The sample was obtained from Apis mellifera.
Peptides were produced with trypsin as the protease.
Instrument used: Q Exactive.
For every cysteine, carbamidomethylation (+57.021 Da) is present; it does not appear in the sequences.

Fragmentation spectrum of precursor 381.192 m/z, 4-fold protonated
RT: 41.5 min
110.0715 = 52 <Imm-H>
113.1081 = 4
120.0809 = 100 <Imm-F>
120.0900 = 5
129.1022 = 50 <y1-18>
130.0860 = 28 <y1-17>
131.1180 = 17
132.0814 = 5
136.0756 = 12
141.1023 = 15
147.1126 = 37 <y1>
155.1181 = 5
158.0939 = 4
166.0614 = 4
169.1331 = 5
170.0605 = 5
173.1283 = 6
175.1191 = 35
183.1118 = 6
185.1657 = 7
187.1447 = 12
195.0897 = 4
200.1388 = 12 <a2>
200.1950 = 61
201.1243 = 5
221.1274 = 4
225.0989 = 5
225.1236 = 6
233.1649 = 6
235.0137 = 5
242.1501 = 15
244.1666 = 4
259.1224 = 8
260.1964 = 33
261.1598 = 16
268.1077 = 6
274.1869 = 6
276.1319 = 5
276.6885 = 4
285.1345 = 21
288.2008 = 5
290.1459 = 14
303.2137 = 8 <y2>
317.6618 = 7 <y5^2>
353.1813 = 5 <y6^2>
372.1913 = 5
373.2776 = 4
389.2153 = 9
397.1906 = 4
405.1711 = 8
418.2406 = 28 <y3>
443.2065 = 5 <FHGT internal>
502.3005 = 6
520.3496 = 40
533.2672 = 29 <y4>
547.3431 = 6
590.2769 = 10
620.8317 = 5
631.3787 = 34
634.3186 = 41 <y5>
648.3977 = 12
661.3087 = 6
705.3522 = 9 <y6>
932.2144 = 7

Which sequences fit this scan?
NIFHGTFATDDRK (firm, 99%)

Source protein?
Probable enoyl-CoA hydratase, mitochondrial (409150, A0A7M7G0I9), residues 266 to 278.

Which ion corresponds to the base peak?
You are looking at Imm-F at m/z 120.0809, which corresponds to the immonium ion of phenylalanine.

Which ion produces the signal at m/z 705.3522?
m/z 705.3522 is y6: the last 6 residues (ATDDRK), charge 1+.

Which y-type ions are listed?
y1, y2, y3, y4, y5 and y6.